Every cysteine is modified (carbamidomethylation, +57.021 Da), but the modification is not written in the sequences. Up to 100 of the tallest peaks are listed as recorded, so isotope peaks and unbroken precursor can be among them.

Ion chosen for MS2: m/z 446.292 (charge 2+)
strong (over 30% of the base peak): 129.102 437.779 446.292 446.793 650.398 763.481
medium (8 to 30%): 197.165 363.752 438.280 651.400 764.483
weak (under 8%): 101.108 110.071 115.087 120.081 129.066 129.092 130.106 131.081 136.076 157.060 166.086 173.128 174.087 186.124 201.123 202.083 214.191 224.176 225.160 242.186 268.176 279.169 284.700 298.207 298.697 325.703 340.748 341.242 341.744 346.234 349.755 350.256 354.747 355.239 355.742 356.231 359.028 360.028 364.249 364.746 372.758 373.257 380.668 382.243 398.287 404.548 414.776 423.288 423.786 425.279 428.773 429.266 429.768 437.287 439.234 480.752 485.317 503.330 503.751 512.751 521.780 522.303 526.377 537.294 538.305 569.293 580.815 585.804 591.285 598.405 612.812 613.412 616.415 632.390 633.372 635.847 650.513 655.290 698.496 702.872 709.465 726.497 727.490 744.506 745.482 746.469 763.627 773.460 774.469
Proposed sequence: KIKRSLF, probability 0.99
Molecular formula: C42H74N12O9
Calculated mass: 890.5702 Da
Share of listed intensity explained: 69%
Cleavages seen: 6 of 6
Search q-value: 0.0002
Precursor neutral mass: 890.569 Da
Residues whose order the peaks leave open: none
Fragment matches: a1 101.108, imm. F 120.081, y1 166.086, int SL-CO 173.128, int SL 201.123, a2 214.191, b2-H2O 224.176, b2-NH3 225.160, b2 242.186, y2 279.169, b5-H2O^2 298.207, b5-NH3^2 298.697, y5^2 325.703, b6-H2O^2 354.747, b6-NH3^2 355.239, b6-NH3^2 M+1 355.742, b6^2 363.752, y6^2 382.243, int IKR 398.287, precursor-H2O^2 437.287, precursor-NH3^2 437.779, precursor-NH3^2 M+1 438.280, precursor^2 446.292, precursor^2 M+1 446.793, int IKRS 485.317, y4 522.303, b4 526.377, b5 613.412, y5-H2O 632.390, y5-NH3 633.372, y5 650.398, y5 M+1 651.400, b6-NH3 709.465, b6 726.497, y6 763.481, y6 M+1 764.483

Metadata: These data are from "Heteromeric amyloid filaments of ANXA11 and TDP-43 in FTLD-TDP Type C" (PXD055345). Sample source (organism): Homo sapiens. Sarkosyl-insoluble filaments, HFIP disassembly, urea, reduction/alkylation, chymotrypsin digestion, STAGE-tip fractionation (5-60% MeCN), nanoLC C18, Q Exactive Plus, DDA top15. The sample: material: prefrontal cortex, sarkosyl-insoluble filament extract; clinical group: FTLD-TDP type C; extract: sarkosyl-insoluble, chymotrypsin digest; fraction: 4. Digestion: chymotrypsin. Spectra were acquired by HCD fragmentation; the instrument was Q Exactive Plus.